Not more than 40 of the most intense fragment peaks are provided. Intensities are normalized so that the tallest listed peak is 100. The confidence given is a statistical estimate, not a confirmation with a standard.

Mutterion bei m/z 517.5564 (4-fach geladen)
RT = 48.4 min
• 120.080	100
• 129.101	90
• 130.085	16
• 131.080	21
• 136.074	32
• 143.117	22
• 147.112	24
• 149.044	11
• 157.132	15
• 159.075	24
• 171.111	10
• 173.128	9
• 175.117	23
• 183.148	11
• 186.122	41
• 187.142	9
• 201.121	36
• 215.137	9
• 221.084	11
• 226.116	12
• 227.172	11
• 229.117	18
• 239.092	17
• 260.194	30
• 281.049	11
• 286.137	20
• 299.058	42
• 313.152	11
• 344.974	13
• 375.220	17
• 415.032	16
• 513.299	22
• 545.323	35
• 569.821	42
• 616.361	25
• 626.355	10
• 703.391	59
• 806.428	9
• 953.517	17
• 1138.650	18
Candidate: GKLDVKPLATDLLSAGIDLK
Match confidence: 90%
Formula: C93H163N23O29
Calculated mass: 2066.1987 Da
Precursor error: -1.1 ppm
Explained intensity: 44%
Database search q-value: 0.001
Measured neutral mass: 2066.196 Da
Order taken from the database: G1-K2, L3-V5, K6-D11, G16-I17
Assignments:
• 120.080	100 "?"
• 129.101	90 "y1-H2O"
• 130.085	16 "y1-NH3"
• 131.080	21 "?"
• 136.074	32 "?"
• 143.117	22 "?"
• 147.112	24 "y1"
• 149.044	11 "?"
• 157.132	15 "?"
• 159.075	24 "?"
• 171.111	10 "?"
• 173.128	9 "?"
• 175.117	23 "?"
• 183.148	11 "?"
• 186.122	41 "b2"
• 187.142	9 "?"
• 201.121	36 "?"
• 215.137	9 "?"
• 221.084	11 "?"
• 226.116	12 "?"
• 227.172	11 "?"
• 229.117	18 "?"
• 239.092	17 "?"
• 260.194	30 "y2"
• 281.049	11 "?"
• 286.137	20 "GID internal"
• 299.058	42 "?"
• 313.152	11 "?"
• 344.974	13 "?"
• 375.220	17 "y3"
• 415.032	16 "?"
• 513.299	22 "b5"
• 545.323	35 "y5"
• 569.821	42 "b11²⁺"
• 616.361	25 "y6"
• 626.355	10 "?"
• 703.391	59 "y7"
• 806.428	9 "?"
• 953.517	17 "?"
• 1138.650	18 "?"

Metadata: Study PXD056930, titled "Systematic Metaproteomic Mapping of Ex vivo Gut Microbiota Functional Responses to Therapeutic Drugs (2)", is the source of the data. Experimental condition: organism: human gut metagenome; material: feces (ex vivo cultured gut microbiota). The proteins underwent trypsin digestion. Peptides were fragmented with HCD and the spectra were recorded on Orbitrap Exploris 480.